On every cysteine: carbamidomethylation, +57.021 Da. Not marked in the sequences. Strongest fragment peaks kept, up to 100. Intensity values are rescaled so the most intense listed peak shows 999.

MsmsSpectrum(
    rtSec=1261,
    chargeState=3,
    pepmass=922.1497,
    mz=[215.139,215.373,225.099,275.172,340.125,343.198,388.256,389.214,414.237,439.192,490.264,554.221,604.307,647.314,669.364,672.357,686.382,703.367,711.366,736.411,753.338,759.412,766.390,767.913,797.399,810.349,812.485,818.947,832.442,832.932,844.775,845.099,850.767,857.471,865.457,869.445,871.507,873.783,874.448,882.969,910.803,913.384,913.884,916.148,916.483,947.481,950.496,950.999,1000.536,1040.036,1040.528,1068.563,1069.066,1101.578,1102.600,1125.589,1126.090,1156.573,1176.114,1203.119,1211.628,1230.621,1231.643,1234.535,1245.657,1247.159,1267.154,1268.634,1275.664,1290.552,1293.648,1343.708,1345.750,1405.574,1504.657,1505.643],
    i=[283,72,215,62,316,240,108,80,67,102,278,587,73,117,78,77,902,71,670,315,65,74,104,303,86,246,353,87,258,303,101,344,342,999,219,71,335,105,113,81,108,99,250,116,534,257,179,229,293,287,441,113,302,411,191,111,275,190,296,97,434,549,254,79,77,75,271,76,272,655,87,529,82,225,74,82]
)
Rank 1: TIQATNHVYQHKIETEGKPVTNQK
Certainty: very strong
Molecular formula: C120H194N36O39
Calculated monoisotopic mass: 2763.4304 Da
Intensity explained: 57%
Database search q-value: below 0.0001
Organism: Nasonia vitripennis
Measured neutral mass: 2763.427 Da
Order taken from the database: T1-I2, Y9-Q10, G17-K18, P19-V20, Q23-K24
Fragment ions: 686.38 = y6; 711.37 = b12^2+; 1230.62 = y11; 916.48 = parent-NH3^3+; 1343.71 = y12; 1211.63 = y21^2+; 1101.58 = y10; 871.51 = y8; 736.41 = y13^2+; 767.91 = b13^2+; 1176.11 = y20^2+; 1000.54 = y9; 1040.04 = b18^2+; 215.14 = b2; 490.26 = y4; 1126.09 = y19^2+ isotope; 1275.66 = y22^2+; 1267.15 = y22-NH3^2+; 832.44 = b14^2+; 947.48 = b16^2+; 343.20 = b3; 951.00 = y16^2+ isotope; 865.46 = b8; 1156.57 = b10; 950.50 = y16^2+; 647.31 = b11^2+; 916.15 = parent-H2O^3+; 874.45 = b15-NH3^2+; 1068.56 = y18^2+; 1125.59 = y19^2+; 766.39 = b7; 1203.12 = y21-NH3^2+; 1293.65 = b11; 882.97 = b15^2+; 389.21 = y3; 669.36 = y6-NH3; 1245.66 = b22^2+; 672.36 = y12^2+; 414.24 = b4; 275.17 = y2

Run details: organism=Nasonia vitripennis. Proteins were digested with trypsin. Instrument: Q Exactive HF.